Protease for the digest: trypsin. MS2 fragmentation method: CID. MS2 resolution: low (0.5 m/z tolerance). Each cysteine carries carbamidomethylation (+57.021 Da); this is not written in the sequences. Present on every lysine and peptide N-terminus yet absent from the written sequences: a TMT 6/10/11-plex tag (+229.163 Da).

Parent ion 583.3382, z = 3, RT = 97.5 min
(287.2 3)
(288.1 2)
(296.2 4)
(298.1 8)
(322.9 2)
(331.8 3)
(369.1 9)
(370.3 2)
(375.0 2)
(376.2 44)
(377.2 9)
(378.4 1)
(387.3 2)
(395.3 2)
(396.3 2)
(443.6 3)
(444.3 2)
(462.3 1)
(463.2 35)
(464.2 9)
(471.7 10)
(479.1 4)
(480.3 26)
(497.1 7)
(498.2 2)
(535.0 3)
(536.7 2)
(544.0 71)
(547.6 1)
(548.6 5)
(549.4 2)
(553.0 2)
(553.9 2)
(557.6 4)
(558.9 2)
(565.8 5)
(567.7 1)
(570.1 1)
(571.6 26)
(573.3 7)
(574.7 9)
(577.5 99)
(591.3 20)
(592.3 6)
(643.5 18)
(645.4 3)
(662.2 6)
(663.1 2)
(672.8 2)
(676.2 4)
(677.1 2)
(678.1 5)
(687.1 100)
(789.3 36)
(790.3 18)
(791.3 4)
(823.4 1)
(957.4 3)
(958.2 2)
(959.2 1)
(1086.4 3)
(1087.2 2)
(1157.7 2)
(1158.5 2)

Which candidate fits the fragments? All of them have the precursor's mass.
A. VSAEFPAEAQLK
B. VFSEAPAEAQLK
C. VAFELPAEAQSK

C = VAFELPAEAQSK.

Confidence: 0.99
Ion assignments: 376.2 y(1), 463.2 y(2), 591.3 y(3), 296.2 y(3)(2+), 662.2 y(4), 331.8 y(4)(2+), 480.3 y(7)(2+), 676.2 b(4), 789.3 b(5), 443.6 b(6)(2+), 957.4 b(7), 479.1 b(7)(2+), 1086.4 b(8), 544.0 b(8)(2+), 1157.7 b(9), 643.5 b(10)(2+), 687.1 b(11)(2+), 573.3 y(3)-H2O, 645.4 y(4)-NH3, 471.7 y(7)-NH3(2+) or y(7)-H2O(2+), 577.5 precursor-H2O(3+), 377.2 y(1) iso1, 464.2 y(2) iso1, 592.3 y(3) iso1, 663.1 y(4) iso1, 677.1 b(4) iso1, 790.3 b(5) iso1, 958.2 b(7) iso1, 1087.2 b(8) iso1